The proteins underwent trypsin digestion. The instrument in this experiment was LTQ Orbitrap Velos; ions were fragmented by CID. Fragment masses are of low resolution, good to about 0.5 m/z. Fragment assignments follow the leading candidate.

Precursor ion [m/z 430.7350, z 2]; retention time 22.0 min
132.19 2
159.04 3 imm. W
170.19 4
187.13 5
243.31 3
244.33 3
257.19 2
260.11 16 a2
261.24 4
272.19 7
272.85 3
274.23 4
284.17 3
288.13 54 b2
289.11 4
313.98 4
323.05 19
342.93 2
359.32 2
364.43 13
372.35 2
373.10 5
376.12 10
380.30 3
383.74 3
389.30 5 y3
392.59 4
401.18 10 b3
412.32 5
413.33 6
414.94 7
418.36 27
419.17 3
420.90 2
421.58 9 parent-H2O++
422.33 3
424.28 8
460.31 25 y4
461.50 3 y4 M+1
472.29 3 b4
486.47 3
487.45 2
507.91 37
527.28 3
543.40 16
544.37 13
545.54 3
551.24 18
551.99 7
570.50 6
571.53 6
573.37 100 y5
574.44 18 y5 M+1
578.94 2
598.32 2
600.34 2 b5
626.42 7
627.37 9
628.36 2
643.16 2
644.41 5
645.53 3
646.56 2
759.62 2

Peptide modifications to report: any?
No, nothing to report.

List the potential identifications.
TWLAQNK - near certain, 98%

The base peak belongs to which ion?
m/z 573.37 corresponds to y5, i.e. the last 5 residues (LAQNK), charge 1+.

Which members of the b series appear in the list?
b2, b3, b4 and b5.

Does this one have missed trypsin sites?
No.